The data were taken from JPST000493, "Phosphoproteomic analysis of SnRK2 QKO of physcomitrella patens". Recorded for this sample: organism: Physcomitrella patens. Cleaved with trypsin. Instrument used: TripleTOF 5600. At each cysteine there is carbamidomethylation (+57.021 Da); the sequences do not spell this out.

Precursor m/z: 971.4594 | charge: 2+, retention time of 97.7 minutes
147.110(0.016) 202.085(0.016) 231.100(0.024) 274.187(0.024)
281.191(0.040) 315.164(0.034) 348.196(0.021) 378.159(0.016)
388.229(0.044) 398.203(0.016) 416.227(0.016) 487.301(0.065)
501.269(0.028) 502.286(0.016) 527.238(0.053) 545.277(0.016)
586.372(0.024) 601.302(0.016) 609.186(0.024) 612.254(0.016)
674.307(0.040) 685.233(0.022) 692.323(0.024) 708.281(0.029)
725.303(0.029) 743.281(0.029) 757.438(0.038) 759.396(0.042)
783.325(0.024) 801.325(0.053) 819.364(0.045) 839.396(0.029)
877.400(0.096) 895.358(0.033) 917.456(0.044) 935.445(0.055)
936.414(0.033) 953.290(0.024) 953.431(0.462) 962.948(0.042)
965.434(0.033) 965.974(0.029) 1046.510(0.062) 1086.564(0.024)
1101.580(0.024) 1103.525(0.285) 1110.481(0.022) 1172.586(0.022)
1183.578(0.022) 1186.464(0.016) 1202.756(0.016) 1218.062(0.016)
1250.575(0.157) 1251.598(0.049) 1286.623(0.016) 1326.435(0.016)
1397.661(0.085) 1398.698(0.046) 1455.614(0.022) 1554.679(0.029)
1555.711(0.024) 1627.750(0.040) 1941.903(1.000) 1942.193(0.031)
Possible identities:
* SNLTEFFGECGNVVNVR, probability 99%
Mods: only the fixed ones | Formula: C83H128N24O28S | Monoisotopic mass: 1940.9051 Da | Bonds covered: 12 of 16 | Precursor neutral mass: 1940.904 Da | Order taken from the database: S1-N2, T4-E5, G11-N12, V16-R17
Annotation: 202.09 b2 | 274.19 y2 | 315.16 b3 | 388.23 y3 | 398.20 b4-H2O | 487.30 y4 | 527.24 b5-H2O | 586.37 y5 | 674.31 b6-H2O | 692.32 b6 | 757.44 y7 | 839.40 b7 | 917.46 y8 | 962.95 parent-NH3++ | 1046.51 y9 | 1103.53 y10 | 1250.58 y11 | 1397.66 y12 | 1455.61 b13 | 1554.68 b14 | 1627.75 y14 | 1941.90 parent